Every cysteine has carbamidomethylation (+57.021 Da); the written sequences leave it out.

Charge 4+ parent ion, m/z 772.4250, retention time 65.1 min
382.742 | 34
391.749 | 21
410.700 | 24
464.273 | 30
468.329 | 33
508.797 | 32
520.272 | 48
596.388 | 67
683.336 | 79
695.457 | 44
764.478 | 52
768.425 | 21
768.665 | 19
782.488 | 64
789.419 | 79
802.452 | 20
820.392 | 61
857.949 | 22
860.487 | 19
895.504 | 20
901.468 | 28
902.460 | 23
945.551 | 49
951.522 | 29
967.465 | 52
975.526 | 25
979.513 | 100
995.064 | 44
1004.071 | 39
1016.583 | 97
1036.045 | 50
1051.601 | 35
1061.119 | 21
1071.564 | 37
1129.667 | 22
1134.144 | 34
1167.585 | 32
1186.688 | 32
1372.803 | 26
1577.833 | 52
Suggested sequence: RVLVQVSYAIGVSHPLSISIFHYGTSQK
Conf.: 99%
Modified residues: none
Formula: C142H224N38O39
Mass error: -0.1 ppm
Explained intensity: 90%
Backbone bonds with an ion: 18 of 27
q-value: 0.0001
Observed mass: 3085.671 Da
Order taken from the database: R1-V4, P15-L16, S17-I18, G24-K28
Fragment assignments:
382.74 → b(7)-H2O(2+)
391.75 → b(7)(2+)
410.70 → y(7)(2+)
464.27 → b(8)-H2O(2+)
468.33 → b(4)
508.80 → b(9)(2+)
520.27 → y(5)
596.39 → b(5)
683.34 → y(6)
695.46 → b(6)
764.48 → b(7)-H2O
782.49 → b(7)
789.42 → y(14)(2+)
820.39 → y(7)
857.95 → y(15)(2+)
860.49 → b(16)(2+)
895.50 → b(17)-NH3(2+)
901.47 → y(16)(2+)
945.55 → b(8)
967.47 → y(8)
979.51 → y(18)(2+)
995.06 → b(19)-H2O(2+)
1004.07 → b(19)(2+)
1016.58 → b(9)
1036.05 → y(19)(2+)
1051.60 → b(20)-H2O(2+)
1071.56 → y(20)(2+)
1129.67 → b(10)
1134.14 → b(21)(2+)
1167.59 → y(10)
1186.69 → b(11)
1372.80 → b(13)
1577.83 → y(14)

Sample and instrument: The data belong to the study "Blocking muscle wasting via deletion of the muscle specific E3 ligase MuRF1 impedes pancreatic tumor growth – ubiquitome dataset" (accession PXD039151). The sample was sourced from Mus musculus. Digest: trypsin. Measured on Orbitrap Fusion Lumos (HCD).